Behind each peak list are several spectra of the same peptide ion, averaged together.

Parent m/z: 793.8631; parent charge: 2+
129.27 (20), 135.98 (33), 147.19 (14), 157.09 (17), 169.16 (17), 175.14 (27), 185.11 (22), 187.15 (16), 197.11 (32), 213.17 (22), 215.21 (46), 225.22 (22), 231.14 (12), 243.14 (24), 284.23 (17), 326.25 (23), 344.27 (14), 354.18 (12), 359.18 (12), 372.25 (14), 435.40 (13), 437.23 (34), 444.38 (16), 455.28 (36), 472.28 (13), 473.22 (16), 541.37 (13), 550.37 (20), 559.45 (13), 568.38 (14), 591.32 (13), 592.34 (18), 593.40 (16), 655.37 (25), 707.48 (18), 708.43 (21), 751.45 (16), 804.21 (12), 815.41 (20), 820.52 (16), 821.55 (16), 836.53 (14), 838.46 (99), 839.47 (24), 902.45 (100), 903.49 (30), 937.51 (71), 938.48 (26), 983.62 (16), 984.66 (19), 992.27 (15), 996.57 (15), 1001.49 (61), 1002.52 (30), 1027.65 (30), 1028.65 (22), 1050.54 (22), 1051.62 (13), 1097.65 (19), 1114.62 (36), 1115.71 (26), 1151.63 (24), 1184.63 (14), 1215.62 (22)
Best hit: ELETLVSC[+57.0215]GM[+15.9949]FER (0.99)
Modifications: carbamidomethylation on C8 and oxidation on M10
Matched intensity: 38%
Bond coverage: 8 of 12
Order taken from the database: E1-L2, G9-E12
Labelled peaks: [(157.09, "y1-H2O"), (175.14, "y1"), (215.21, "a2"), (225.22, "b2-H2O"), (243.14, "b2"), (344.27, "a3"), (354.18, "b3-H2O"), (372.25, "b3"), (455.28, "b4-H2O"), (473.22, "b4"), (568.38, "b5-H2O"), (655.37, "y5"), (815.41, "y6"), (902.45, "y7"), (903.49, "y7 M+1"), (1001.49, "y8"), (1002.52, "y8 M+1"), (1114.62, "y9"), (1115.71, "y9 M+1"), (1215.62, "y10")]

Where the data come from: The sample originates from Zea mays. Fragmentation used: HCD. MS2 resolution: low (0.5 m/z tolerance).